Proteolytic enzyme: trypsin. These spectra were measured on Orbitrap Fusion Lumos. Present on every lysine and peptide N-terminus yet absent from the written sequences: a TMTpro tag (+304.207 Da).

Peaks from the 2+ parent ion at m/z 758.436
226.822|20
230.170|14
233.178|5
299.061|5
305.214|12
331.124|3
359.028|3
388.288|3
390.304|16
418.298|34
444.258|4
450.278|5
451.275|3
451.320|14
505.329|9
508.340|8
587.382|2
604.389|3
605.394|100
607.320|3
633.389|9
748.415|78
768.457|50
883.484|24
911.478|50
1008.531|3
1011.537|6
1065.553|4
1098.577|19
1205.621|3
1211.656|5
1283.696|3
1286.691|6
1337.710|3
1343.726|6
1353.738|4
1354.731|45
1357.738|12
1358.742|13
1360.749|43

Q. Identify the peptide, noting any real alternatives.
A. LSQDYPGK
Reliability: secure

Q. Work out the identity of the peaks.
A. tag ion (305.214), int SQD (331.124), a1 (390.304), b1 (418.298), y1 (451.320), b2 (505.329), y2 (508.340), y3-H2O (587.382), y3 (605.394), b3 (633.389), b4 (748.415), y4 (768.457), y5 (883.484), b5 (911.478), b6 (1008.531), y6 (1011.537), b7 (1065.553), y7 (1098.577)

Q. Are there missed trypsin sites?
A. It has none.

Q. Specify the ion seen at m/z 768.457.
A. It is y4 at m/z 768.457: the last 4 residues (YPGK), charge 1+.